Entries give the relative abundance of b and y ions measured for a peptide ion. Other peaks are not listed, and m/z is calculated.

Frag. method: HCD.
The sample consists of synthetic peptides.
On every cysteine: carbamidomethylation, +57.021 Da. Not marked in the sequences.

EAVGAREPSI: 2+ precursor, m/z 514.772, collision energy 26
729.3890 | 100 y7
201.0870 | 35 b2
414.7323 | 32 y8++
828.4574 | 32 y8
601.3304 | 17 y5
672.3675 | 14 y6
316.1867 | 13 y3
132.1019 | 12 y1
365.1981 | 9 y7++
300.1554 | 7 b3
713.3577 | 6 b7
897.4424 | 5 b9
219.1339 | 4 y2
445.2293 | 2 y4
450.2509 | 2 y9++
584.3151 | 2 b6
899.4945 | 2 y9
357.1768 | 1 b4
449.2249 | 1 b9++
810.4105 | 1 b8

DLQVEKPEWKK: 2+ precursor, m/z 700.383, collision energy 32
357.1768 | 100 b3
687.3824 | 82 y5
1043.5884 | 66 y8
944.5200 | 63 y7
229.1183 | 56 b2
815.4774 | 40 y6
586.3271 | 32 y9++
461.2871 | 30 y3
147.1128 | 29 y1
456.2453 | 25 b4
642.8691 | 21 y10++
275.2078 | 20 y2
1171.6470 | 15 y9
939.4782 | 13 b8
585.2878 | 11 b5
1253.6525 | 10 b10
522.2979 | 8 y8++
1125.5575 | 8 b9
590.3297 | 4 y4
408.2423 | 2 y6++
472.7636 | 1 y7++
627.3299 | 1 b10++
713.3828 | 1 b6
810.4356 | 1 b7

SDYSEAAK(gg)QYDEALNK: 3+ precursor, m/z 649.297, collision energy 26
790.8812 | 100 y13++
872.4128 | 87 y14++
852.4098 | 57 y7
203.0663 | 50 b2
682.8439 | 45 y11++
689.3464 | 45 y6
980.4683 | 37 y8
611.8068 | 33 y9++
747.3652 | 33 y12++
647.3253 | 30 y10++
261.1557 | 25 y2
366.1296 | 20 b3
574.3195 | 20 y5
445.2769 | 14 y4
374.2398 | 11 y3
929.9263 | 11 y15++
1222.6062 | 9 y9
453.1616 | 8 b4
724.2784 | 8 b7
147.1128 | 7 y1
653.2413 | 7 b6
966.4163 | 7 b8
426.7085 | 6 y7++
1293.6433 | 6 y10
131.0815 | 5 y2++
1094.4749 | 5 b9
483.7118 | 3 b8++
490.7378 | 3 y8++
547.7411 | 3 b9++
1364.6804 | 2 y11
345.1768 | 1 y6++

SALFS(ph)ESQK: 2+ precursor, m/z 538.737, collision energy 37
147.1128 | 100 y1
159.0764 | 80 b2
362.2034 | 45 y3
491.2460 | 25 y4
658.2444 | 24 y5
272.1605 | 21 b3
275.1714 | 18 y2
403.1600 | 5 y6++
459.7021 | 5 y7++

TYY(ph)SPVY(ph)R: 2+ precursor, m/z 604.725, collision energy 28
944.3315 | 100 y6
701.3018 | 64 y5
614.2698 | 51 y4
554.2010 | 25 y7++
265.1183 | 24 b2
508.1479 | 20 b3
175.1190 | 16 y1
418.1486 | 7 y2
595.1800 | 2 b4

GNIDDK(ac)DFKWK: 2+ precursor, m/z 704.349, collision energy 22
618.8166 | 100 y9++
1123.5419 | 87 y8
333.1921 | 69 y2
172.0717 | 57 b2
1008.5149 | 48 y7
562.2745 | 40 y8++
893.4880 | 33 y6
608.3555 | 32 y4
147.1128 | 31 y1
1261.5848 | 31 b10
675.8381 | 27 y10++
723.3824 | 25 y5
285.1557 | 23 b3
800.3421 | 23 b7
400.1827 | 22 b4
461.2871 | 19 y3
947.4105 | 19 b8
504.7611 | 16 y7++
515.2096 | 16 b5
1075.5055 | 16 b9
1236.6259 | 13 y9
685.3151 | 12 b6
447.2476 | 2 y6++
631.2960 | 2 b10++